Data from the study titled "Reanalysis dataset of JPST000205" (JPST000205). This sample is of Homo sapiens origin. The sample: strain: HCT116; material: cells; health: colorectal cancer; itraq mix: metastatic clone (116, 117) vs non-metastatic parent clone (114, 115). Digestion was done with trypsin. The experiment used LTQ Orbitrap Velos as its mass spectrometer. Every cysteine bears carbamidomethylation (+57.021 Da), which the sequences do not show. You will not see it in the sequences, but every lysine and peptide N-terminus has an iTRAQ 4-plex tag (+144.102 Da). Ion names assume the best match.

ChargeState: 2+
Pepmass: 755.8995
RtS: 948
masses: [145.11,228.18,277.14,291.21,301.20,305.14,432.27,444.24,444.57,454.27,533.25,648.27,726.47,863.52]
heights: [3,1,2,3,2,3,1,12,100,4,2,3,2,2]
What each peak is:
* 454.27 = y2
* 305.14 = b1
* 648.27 = b4
* 291.21 = y1
* 145.11 = tag ion
* 277.14 = a1
* 533.25 = b3
* 726.47 = y3
* 863.52 = y4
* 432.27 = y4²⁺
Best hit: CLDDHKYK (confident, 99%)
Modifications: only the fixed ones
Molecular formula: C58[13C]9H107N16[15N]3O18S
Calculated monoisotopic mass: 1509.7975 Da
Precursor mass error: -8.6 ppm
Intensity explained: 17%
Bonds covered: 6 of 7
From protein: 26S proteasome non-ATPase regulatory subunit 1 (PSMD1, Q99460)
Taxon: Homo sapiens
Measured neutral mass: 1509.784 Da